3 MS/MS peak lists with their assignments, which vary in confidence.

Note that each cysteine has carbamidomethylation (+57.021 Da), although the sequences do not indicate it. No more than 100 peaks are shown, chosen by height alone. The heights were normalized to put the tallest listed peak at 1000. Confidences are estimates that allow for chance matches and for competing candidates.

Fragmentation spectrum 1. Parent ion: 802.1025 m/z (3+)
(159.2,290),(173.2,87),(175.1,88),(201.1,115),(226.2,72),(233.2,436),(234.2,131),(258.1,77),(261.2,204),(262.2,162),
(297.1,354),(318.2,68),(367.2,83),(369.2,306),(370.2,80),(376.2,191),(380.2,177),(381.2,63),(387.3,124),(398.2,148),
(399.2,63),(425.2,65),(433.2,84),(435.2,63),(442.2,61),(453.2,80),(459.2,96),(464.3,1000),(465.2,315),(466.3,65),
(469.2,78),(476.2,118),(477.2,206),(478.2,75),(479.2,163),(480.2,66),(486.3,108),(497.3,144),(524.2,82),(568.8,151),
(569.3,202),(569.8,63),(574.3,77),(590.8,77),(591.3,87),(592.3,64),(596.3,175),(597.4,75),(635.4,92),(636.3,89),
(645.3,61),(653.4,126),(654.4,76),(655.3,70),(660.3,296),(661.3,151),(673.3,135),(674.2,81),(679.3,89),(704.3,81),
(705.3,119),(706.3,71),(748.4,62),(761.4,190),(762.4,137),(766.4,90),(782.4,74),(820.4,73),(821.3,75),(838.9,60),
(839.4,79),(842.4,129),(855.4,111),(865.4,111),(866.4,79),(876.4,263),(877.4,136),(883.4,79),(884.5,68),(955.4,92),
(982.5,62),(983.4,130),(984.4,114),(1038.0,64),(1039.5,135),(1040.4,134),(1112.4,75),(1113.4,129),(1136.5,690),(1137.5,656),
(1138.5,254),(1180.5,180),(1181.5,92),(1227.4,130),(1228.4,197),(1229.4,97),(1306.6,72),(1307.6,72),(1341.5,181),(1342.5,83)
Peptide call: none found

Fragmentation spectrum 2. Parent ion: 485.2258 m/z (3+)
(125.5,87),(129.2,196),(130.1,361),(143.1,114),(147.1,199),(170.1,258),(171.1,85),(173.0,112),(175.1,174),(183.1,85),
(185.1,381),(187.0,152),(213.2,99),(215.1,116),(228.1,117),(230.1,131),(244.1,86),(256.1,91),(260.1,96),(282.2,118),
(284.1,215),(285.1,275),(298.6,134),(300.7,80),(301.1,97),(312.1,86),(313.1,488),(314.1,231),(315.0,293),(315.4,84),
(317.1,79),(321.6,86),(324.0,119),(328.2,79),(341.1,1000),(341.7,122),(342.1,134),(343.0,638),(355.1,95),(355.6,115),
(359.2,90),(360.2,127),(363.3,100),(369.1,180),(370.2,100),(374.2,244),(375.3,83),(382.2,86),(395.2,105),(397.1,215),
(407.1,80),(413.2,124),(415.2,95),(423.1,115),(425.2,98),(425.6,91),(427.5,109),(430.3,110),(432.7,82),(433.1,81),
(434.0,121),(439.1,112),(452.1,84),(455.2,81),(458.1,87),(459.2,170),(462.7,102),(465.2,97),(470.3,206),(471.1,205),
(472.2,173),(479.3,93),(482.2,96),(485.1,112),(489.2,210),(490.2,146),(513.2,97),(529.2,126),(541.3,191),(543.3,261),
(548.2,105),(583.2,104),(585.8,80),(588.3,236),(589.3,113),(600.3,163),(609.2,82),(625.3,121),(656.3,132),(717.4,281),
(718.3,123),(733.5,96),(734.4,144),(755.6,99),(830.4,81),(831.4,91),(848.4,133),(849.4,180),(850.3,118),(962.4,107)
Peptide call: no reliable match

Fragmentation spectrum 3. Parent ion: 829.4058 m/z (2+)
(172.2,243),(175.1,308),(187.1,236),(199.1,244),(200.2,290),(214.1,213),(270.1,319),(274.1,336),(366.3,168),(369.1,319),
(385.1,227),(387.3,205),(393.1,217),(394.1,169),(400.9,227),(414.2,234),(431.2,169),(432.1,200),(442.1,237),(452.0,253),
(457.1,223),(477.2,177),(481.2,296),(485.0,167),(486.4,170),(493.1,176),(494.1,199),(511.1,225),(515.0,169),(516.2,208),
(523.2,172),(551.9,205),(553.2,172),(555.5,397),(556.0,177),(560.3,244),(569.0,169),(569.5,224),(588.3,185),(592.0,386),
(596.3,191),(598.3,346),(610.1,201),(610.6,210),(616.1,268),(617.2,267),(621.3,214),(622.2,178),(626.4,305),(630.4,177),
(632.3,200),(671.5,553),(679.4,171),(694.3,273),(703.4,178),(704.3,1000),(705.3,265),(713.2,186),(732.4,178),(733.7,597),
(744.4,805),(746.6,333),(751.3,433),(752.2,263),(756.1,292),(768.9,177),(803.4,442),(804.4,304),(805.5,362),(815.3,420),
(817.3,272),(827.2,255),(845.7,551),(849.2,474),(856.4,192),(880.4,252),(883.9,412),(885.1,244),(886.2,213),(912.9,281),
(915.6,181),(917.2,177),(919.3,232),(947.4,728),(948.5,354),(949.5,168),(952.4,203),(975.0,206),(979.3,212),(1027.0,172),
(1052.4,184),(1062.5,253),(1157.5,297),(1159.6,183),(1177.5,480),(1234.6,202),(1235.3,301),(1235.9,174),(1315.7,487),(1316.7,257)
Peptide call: unidentified

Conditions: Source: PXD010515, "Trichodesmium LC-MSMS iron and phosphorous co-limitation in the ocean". The analysed material came from Trichodesmium erythraeum IMS101. Protease: trypsin. The instrument was Orbitrap Fusion. The fragment scans are low resolution (about ±0.5 m/z).